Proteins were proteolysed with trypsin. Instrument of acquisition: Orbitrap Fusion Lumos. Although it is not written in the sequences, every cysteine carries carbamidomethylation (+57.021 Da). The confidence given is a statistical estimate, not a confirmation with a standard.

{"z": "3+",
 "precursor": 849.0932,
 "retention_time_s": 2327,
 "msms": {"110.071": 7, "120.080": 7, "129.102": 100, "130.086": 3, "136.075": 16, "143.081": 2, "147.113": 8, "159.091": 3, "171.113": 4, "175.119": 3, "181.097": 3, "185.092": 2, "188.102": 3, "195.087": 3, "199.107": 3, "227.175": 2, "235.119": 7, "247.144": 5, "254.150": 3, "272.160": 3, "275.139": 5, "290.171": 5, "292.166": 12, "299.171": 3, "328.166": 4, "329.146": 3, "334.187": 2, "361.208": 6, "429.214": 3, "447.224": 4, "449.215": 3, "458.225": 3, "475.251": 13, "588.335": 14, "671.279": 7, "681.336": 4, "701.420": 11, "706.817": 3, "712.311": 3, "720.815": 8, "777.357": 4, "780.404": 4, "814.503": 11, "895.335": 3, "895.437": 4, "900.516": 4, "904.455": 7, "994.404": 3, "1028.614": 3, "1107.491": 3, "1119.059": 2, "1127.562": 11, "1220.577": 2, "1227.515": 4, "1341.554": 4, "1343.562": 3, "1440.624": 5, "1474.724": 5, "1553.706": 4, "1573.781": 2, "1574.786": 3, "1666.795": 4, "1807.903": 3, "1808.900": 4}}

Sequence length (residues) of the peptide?
22 residues.

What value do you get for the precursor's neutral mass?
It is 2544.258 Da, since (m/z − 1.00728) × 3 gives that value.

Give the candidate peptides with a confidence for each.
YKPTFTPHVDCGDNVIIINAE[Methyl]K
Est. probability: 0.90
Close rivals: none found

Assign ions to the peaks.
y1-H2O 129.102
imm Y 136.075
y5 588.335
y4 475.251
b2 292.166
y7 814.503
y6 701.420
y20^2 1127.562
y1 147.113
y16^2 904.455
imm F 120.080
imm H 110.071
y3 361.208
b2-NH3 275.139
y13 1474.724
y2 290.171
PTFTPH internal 681.336
y16 isotope 1808.900
PTFT internal 447.224
y1-NH3 130.086
DNV internal 329.146
PHVD internal 449.215
y2-H2O 272.160
INA internal 299.171
y14 isotope 1574.786
y4-NH3 458.225
y16 1807.903
PHV internal 334.187
y14 1573.781
y20-NH3^2 1119.059

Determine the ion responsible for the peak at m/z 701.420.
m/z 701.420 represents y6, namely the last 6 residues (IINAEK), charge 1+.